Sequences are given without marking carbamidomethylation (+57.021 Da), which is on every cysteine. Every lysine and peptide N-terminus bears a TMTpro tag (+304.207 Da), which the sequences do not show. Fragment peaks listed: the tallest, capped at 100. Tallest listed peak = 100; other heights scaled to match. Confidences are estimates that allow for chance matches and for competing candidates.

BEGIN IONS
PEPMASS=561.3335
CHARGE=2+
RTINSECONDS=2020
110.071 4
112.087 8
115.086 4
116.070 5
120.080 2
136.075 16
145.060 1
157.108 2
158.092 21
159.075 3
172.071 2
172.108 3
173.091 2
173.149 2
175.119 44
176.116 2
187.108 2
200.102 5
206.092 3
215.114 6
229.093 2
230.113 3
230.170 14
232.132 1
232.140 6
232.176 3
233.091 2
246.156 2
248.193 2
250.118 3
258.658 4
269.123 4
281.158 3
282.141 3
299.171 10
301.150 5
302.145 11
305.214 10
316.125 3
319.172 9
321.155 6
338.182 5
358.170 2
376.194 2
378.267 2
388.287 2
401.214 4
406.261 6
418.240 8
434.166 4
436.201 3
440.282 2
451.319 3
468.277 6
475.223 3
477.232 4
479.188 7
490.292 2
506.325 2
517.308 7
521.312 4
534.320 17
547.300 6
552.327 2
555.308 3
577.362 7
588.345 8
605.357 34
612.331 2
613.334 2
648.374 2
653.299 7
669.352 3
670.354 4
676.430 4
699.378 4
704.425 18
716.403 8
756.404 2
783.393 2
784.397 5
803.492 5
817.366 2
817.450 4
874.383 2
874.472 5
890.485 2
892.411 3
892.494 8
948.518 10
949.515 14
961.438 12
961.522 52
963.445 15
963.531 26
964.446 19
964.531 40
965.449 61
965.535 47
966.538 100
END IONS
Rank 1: TQAVVSGR 0.99
Calculated mass: 1120.6525 Da
Matched intensity: 30%
Bond coverage: 7 of 7
Species: Mus musculus
Neutral mass: 1120.652 Da
Peak assignments:
* 175.12 = y1
* 232.14 = y2
* 319.17 = y3
* 418.24 = y4
* 517.31 = y5
* 588.35 = y6
* 716.40 = y7
* 406.26 = b1
* 534.32 = b2
* 605.36 = b3
* 704.43 = b4
* 803.49 = b5
* 157.11 = y1-H2O
* 158.09 = y1-NH3
* 215.11 = y2-NH3
* 302.15 = y3-NH3
* 401.21 = y4-NH3
* 699.38 = y7-NH3
* 378.27 = a1
* 506.33 = a2
* 577.36 = a3
* 676.43 = a4
* 552.33 = p-H2O^2
* 299.17 = int. QAV
* 112.09 = immonium R-NH3
* 305.21 = cleaved tag
Likely co-fragmented peptide: YSGGNYR, 2+, precursor 560.79. Ions: y2 338.18, b2 555.31, b3 612.33, y6 653.30, b4 669.35, b5 783.39

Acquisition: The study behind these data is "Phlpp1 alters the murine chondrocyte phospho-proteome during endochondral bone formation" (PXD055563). Taxon: Mus musculus. Sample details: material: chondrocytes; extract: total protein (unenriched); fraction: 11. Peptides were generated by digestion with trypsin. Mass spectrometer: Orbitrap Fusion Lumos.